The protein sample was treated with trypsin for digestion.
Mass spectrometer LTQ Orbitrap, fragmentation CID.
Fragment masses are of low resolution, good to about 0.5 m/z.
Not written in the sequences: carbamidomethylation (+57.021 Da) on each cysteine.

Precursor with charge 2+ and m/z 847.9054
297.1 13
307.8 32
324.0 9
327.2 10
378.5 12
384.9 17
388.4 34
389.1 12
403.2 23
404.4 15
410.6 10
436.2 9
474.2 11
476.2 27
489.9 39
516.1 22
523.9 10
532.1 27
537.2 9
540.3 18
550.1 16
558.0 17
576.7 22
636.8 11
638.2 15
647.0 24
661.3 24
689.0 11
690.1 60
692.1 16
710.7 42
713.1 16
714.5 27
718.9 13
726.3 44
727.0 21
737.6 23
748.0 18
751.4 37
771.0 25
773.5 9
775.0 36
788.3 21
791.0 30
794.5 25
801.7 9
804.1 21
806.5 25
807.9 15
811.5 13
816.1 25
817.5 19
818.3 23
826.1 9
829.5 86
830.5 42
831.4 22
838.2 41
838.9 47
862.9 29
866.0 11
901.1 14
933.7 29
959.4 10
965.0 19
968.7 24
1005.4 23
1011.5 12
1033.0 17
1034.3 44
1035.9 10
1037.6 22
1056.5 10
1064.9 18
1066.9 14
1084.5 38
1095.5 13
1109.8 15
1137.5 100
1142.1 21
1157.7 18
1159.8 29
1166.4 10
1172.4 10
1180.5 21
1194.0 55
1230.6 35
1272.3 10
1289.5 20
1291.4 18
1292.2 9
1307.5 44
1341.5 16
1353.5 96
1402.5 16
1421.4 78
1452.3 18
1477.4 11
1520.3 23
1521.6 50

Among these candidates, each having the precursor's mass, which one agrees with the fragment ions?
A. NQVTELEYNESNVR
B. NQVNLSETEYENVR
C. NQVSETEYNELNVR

Candidate C. Matched b and y ions per candidate: 8 for A, 8 for B and 12 for C.

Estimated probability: 0.99
Peak annotations:
b3-18: 324.0
y3: 388.4
b5: 558.0
b7: 788.3
y13(2+): 791.0
precursor-18(2+): 838.9
y9: 1137.5
b11-18: 1289.5
b11: 1307.5
y11: 1353.5
b12: 1421.4